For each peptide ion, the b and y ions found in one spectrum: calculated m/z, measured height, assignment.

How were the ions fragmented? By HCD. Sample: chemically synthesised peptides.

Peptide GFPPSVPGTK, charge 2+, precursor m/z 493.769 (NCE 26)
147.113	2	y1
205.097	2	b2
302.150	1	b3
343.198	4	y7^2
391.724	100	y8^2
402.235	3	y4
588.335	1	y6
685.388	12	y7
782.441	10	y8

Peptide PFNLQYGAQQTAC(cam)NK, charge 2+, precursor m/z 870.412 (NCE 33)
147.113	3	y1
245.128	37	b2
261.156	13	y2
359.171	100	b3
421.186	24	y3
472.255	25	b4
492.223	21	y4
593.271	23	y5
600.314	15	b5
721.330	11	y6
763.377	6	b6
849.388	8	y7
891.436	3	b8
920.425	8	y8
977.447	42	y9
1019.495	2	b9
1140.510	35	y10
1268.569	12	y11
1381.653	6	y12
1479.669	2	b13
1495.696	5	y13

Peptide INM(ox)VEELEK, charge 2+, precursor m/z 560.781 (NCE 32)
147.113	49	y1
228.134	54	b2
276.155	22	y2
324.166	2	y5^2
375.170	22	b3
389.239	22	y3
447.218	20	y7^2
474.238	3	b4
504.239	38	y8^2
518.282	28	y4
647.325	89	y5
732.323	6	b6
746.393	100	y6
893.428	80	y7
1007.471	68	y8